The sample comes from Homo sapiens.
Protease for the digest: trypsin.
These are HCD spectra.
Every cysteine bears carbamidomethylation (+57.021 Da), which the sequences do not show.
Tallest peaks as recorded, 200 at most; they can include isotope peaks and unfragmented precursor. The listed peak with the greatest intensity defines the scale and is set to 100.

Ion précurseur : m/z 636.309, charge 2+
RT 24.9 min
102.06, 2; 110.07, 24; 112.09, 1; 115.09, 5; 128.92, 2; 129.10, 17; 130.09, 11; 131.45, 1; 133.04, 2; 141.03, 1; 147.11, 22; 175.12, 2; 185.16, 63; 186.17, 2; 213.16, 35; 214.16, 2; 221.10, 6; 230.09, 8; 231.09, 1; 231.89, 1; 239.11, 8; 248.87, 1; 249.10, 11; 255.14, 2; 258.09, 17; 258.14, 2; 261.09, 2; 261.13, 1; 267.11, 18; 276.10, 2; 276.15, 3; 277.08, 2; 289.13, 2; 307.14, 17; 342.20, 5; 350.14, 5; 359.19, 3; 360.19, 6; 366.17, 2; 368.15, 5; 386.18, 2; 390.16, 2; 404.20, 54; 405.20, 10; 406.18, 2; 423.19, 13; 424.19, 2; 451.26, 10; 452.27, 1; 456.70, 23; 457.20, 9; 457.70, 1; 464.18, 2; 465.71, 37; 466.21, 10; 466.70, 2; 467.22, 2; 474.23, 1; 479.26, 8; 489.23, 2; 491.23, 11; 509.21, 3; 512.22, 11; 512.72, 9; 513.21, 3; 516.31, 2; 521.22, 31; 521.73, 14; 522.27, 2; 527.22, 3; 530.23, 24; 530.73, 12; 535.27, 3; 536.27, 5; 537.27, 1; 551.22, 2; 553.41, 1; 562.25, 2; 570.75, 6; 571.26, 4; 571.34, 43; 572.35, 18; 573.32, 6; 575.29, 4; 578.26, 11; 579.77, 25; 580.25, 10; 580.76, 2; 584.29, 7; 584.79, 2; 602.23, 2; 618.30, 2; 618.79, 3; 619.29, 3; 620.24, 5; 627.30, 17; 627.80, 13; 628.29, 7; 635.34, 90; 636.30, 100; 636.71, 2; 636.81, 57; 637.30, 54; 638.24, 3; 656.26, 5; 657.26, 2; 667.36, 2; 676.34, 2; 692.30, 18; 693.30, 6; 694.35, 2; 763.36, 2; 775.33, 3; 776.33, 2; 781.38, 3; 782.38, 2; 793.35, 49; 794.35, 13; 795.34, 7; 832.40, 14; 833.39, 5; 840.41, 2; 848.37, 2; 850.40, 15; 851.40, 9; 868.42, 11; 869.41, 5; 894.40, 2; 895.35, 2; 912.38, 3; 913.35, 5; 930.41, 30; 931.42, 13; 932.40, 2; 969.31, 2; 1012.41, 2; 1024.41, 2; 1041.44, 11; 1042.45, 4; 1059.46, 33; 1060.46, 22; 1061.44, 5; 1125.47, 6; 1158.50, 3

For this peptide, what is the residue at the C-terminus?
K (lysine).

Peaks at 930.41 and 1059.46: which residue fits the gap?
It works out to 129.05, which fits glutamate (E) (residue mass 129.04).

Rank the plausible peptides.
{"IVEHTNSSPCK": "secure"}

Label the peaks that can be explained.
Imm-E = 102.06, Imm-H = 110.07, y1-H2O = 129.10, y1-NH3 = 130.09, Imm-C(cam) = 133.04, y1 = 147.11, a2 = 185.16, a2 isotope = 186.17, b2 = 213.16, b2 isotope = 214.16, int(HT-H2O) = 221.10, int(PC-CO) = 230.09, int(HT) = 239.11, int(EH-H2O) = 249.10, int(PC) = 258.09, int(EH) = 267.11, y2 = 307.14, b3 = 342.20, int(EHT-H2O) = 350.14, int(EHT) = 368.15, y3-H2O = 386.18, int(TNSS) = 390.16, y3 = 404.20, y3 isotope = 405.20, y8-H2O++ = 456.70, y8-H2O++ isotope = 457.20, y8++ = 465.71, y8++ isotope = 466.21, b9-H2O++ = 474.23, y4 = 491.23, y9-H2O++ = 521.22, y9-H2O++ isotope = 521.73, y9++ = 530.23, y9++ isotope = 530.73, y5 = 578.26, y10++ = 579.77, parent-H2O++ = 627.30, parent-H2O++ isotope = 627.80, parent++ = 636.30, parent++ isotope = 636.81, b6-H2O = 676.34, y6 = 692.30, b6 = 694.35, b7 = 781.38, b7 isotope = 782.38, y7 = 793.35, y7 isotope = 794.35, b8-H2O = 850.40, b8-H2O isotope = 851.40, b8 = 868.42, y8 = 930.41, y8 isotope = 931.42, y9-H2O = 1041.44, y9-H2O isotope = 1042.45, y9 = 1059.46, y9 isotope = 1060.46

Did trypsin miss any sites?
There are none.